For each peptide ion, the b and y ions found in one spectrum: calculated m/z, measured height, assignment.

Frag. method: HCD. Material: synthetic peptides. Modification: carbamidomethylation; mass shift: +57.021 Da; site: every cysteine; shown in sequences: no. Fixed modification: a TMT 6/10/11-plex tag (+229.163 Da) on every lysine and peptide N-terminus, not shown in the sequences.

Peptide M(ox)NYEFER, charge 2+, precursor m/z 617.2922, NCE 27
175.119/1000 (y1);
377.206/140 (b1);
451.230/590 (y3);
491.249/40 (b2);
580.273/70 (y4);
654.312/70 (b3);
743.336/60 (y5);
783.354/490 (b4);
857.379/160 (y6);
930.423/120 (b5);
1059.465/320 (b6)

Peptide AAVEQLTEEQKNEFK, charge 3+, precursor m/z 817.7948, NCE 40
301.207/740 (b1);
372.244/1000 (b2);
376.276/370 (y1);
471.313/560 (b3);
523.344/330 (y2);
562.347/50 (y5++);
600.355/630 (b4);
626.377/60 (y6++);
652.387/140 (y3);
690.898/40 (y7++);
728.414/550 (b5);
755.419/30 (y8++);
766.430/250 (y4);
805.943/30 (y9++);
841.498/190 (b6);
843.477/40 (b11++);
862.485/30 (y10++);
900.499/30 (b12++);
926.514/30 (y11++);
942.546/90 (b7);
965.020/30 (b13++);
991.036/20 (y12++);
1038.554/10 (b14++);
1071.588/80 (b8);
1123.688/50 (y5);
1200.631/70 (b9);
1251.746/20 (y6);
1328.690/30 (b10);
1380.789/30 (y7);
1509.831/30 (y8);
1610.879/20 (y9)

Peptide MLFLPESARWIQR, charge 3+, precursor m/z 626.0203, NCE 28
175.119/500 (y1);
458.759/1000 (y7++);
474.295/250 (b2);
602.341/250 (y4);
621.363/1000 (b3);
701.883/250 (y11++);
734.447/1000 (b4);
758.425/500 (y12++);
851.471/750 (b12++);
960.543/250 (b6)

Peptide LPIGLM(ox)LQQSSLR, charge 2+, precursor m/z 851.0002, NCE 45
175.119/480 (y1);
288.203/110 (y2);
343.254/1000 (b1);
375.235/120 (y3);
440.307/110 (b2);
462.267/90 (y4);
553.391/70 (b3);
590.326/60 (y5);
610.413/160 (b4);
718.384/60 (y6);
723.497/110 (b5);
831.468/80 (y7);
870.532/10 (b6)

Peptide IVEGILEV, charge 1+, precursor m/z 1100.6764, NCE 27
343.254/290 (b1);
442.323/380 (b2);
571.365/510 (b3);
628.387/350 (b4);
741.471/1000 (b5);
758.429/50 (y7);
854.555/800 (b6);
983.597/830 (b7)

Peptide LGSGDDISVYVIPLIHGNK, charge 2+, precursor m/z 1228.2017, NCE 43
343.254/270 (b1);
376.276/190 (y1);
400.276/140 (b2);
487.308/90 (b3);
490.319/180 (y2);
544.329/60 (b4);
547.340/590 (y3);
659.356/340 (b5);
684.399/520 (y4);
774.383/1000 (b6);
797.483/120 (y5);
887.467/230 (b7);
910.567/20 (y6);
974.499/390 (b8);
1007.620/270 (y7);
1028.568/20 (y17++);
1073.568/290 (b9);
1120.704/30 (y8);
1236.631/330 (b10);
1335.699/130 (b11);
1382.836/20 (y10);
1448.783/40 (b12)

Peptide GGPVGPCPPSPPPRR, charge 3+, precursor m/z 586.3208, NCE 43
175.119/460 (y1);
263.166/60 (y4++);
287.192/60 (b1);
311.693/130 (y5++);
331.220/30 (y2);
344.213/300 (b2);
355.209/30 (y6++);
403.735/120 (y7++);
428.273/30 (y3);
441.266/60 (b3);
452.262/140 (y8++);
525.326/60 (y4);
532.277/20 (y9++);
540.334/480 (b4);
597.356/1000 (b5);
609.314/30 (y11++);
622.378/140 (y5);
694.409/10 (b6);
709.410/60 (y6);
735.885/20 (y14++);
791.922/30 (b14++);
806.463/170 (y7);
854.439/150 (b7);
903.516/80 (y8);
1063.547/20 (y9)

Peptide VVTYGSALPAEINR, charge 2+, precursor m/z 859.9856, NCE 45
175.119/460 (y1);
289.162/90 (y2);
329.239/1000 (b1);
402.246/180 (y3);
428.307/330 (b2);
529.355/180 (b3);
531.289/20 (y4);
602.326/10 (y5);
692.418/40 (b4);
699.378/80 (y6);
749.440/80 (b5);
812.462/20 (y7);
836.472/100 (b6);
883.500/10 (y8);
907.509/70 (b7);
1020.593/20 (b8);
1027.553/20 (y10);
1190.616/10 (y11)